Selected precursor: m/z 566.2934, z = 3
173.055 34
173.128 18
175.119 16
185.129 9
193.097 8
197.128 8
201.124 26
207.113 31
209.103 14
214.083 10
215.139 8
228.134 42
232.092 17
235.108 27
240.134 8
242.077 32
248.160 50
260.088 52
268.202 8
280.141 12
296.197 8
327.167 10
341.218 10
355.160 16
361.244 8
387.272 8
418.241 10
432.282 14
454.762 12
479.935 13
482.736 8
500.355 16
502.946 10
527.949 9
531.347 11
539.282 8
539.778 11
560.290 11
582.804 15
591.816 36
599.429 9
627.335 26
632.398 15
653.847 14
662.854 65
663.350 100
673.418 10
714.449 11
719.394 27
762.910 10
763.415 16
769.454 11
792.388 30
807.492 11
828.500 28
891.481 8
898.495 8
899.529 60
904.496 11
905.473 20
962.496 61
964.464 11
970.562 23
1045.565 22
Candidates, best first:
- DGSLAAHFEHTVAITK: 0.99
Error: +0.2 ppm
Share of listed intensity explained: 49%
Cleavages seen: 14 of 15
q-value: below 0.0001
Taxon: Aquifex aeolicus
Measured neutral mass: 1695.858 Da
Residues whose order the peaks leave open: T15-K16
Assigned peaks: 173.055 -> b2, 232.092 -> a3, 242.077 -> b3-H2O, 248.160 -> y2, 260.088 -> b3, 280.141 -> internal AAH, 355.160 -> b4-H2O, 361.244 -> y3, 432.282 -> y4, 479.935 -> y13³⁺, 527.949 -> y15³⁺, 531.347 -> y5, 560.290 -> p-H2O³⁺, 591.816 -> y10²⁺, 627.335 -> y11²⁺, 632.398 -> y6, 653.847 -> y12-H2O²⁺, 662.854 -> y12²⁺, 663.350 -> y12²⁺ 13C, 719.394 -> y13²⁺, 762.910 -> y14²⁺, 763.415 -> y14²⁺ 13C, 769.454 -> y7, 898.495 -> y8, 1045.565 -> y9

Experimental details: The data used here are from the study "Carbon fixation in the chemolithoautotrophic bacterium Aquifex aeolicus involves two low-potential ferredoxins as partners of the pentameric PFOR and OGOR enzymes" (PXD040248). The sample under study is from Aquifex aeolicus. Experimental condition: strain: VF5; material: cells; medium: SME mineral medium with H2/CO2 and thiosulfate; time: late exponential phase; extract: soluble fraction. Enzymatic digestion was performed using trypsin. Fragment spectra were generated by HCD and measured on Q Exactive.